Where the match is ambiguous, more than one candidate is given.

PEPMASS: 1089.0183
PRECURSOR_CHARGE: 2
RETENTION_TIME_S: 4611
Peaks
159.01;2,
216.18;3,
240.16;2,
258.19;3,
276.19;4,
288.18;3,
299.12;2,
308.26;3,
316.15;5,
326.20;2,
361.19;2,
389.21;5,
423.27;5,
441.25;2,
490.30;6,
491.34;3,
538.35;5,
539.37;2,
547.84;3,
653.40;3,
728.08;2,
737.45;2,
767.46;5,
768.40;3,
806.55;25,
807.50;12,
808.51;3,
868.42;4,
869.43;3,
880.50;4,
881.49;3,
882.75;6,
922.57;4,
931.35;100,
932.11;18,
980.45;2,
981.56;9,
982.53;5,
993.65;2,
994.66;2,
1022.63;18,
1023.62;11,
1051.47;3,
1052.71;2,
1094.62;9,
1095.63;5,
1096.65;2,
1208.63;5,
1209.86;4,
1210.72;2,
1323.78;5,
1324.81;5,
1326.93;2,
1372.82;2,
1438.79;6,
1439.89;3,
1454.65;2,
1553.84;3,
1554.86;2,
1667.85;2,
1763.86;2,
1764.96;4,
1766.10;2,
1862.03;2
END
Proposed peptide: WEPPLDDGGSEIIN[+0.9840]YTLEK [likely]
Neutral mass: 2176.022 Da
Explained peaks: 258.19 [y2-18], 276.19 [y2], 288.18 [a2], 316.15 [b2], 389.21 [y3], 490.30 [y4], 491.34 [y4 13C], 653.40 [y5], 768.40 [y6], 881.49 [y7], 922.57 [y17-18^2], 931.35 [y17^2], 994.66 [y8], 1324.81 [y12], 1667.85 [y15], 1764.96 [y16], 1766.10 [y16 13C]

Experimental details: The biological material was derived from Homo sapiens. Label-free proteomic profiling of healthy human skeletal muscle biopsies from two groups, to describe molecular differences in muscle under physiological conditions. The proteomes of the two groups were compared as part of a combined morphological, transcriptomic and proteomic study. Recorded for this sample: material: skeletal muscle biopsy; clinical group: healthy (no neuromuscular disorder); extract: whole tissue protein lysate, tryptic digest. enzyme=trypsin. Spectra were recorded on Orbitrap Fusion Lumos using HCD fragmentation. Low-resolution MS/MS; allow 0.5 m/z on fragment masses.